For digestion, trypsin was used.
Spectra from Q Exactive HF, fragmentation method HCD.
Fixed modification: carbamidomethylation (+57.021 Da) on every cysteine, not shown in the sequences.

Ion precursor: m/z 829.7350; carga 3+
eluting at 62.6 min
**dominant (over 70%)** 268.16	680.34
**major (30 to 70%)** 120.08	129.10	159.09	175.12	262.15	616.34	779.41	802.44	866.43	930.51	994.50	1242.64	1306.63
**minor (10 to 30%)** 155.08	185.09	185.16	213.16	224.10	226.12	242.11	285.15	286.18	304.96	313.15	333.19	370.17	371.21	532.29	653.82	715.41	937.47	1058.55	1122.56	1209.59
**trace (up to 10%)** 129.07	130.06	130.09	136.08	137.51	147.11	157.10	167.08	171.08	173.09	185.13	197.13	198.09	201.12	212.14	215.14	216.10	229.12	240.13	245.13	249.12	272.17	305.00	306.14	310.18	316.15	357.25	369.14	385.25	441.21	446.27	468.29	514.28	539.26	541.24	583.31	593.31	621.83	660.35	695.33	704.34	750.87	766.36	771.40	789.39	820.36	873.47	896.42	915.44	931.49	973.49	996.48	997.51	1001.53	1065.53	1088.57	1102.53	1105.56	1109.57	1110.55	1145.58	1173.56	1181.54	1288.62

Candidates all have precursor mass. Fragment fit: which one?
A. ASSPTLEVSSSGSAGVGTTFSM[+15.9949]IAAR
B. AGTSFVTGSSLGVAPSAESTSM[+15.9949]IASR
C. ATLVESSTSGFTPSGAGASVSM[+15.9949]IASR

Selected: C, ATLVESSTSGFTPSGAGASVSM[+15.9949]IASR.

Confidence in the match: secure, 99%
Fragment matches: 120.08 immonium F; 129.07 int GA; 155.08 b2-18; 157.10 int PS-28; 167.08 int PS-18; 173.09 b2; 175.12 y1; 185.09 int PS; 185.13 int IA; 185.16 int LV-28; 197.13 int TL-18; 198.09 int SGA-18; 201.12 int VE-28; 213.16 int LV; 215.14 int TL; 216.10 int SGA; 224.10 int PSG-18; 229.12 int VE; 242.11 int PSG; 245.13 y2-17; 249.12 int FT; 262.15 y2; 268.16 b3-18; 286.18 b3; 306.14 int GFT; 313.15 int PSGA; 333.19 y3; 357.25 a4; 370.17 int PSGAG; 385.25 b4; 441.21 int PSGAGA; 446.27 y4; 514.28 b5; 583.31 b6-18; 593.31 y5; 616.34 y6-64; 621.83 y14-64^2; 653.82 y14^2; 680.34 y6; 695.33 y15-18^2; 704.34 y15^2; 715.41 y7-64; 771.40 b8-18; 779.41 y7; 789.39 b8; 802.44 y8-64; 866.43 y8; 873.47 y9-64; 915.44 b10-18; 937.47 y9; 994.50 y10; 1001.53 y11-64; 1058.55 y12-64; 1065.53 y11; 1122.56 y12; 1145.58 y13-64; 1209.59 y13; 1242.64 y14-64; 1288.62 y14-18; 1306.63 y14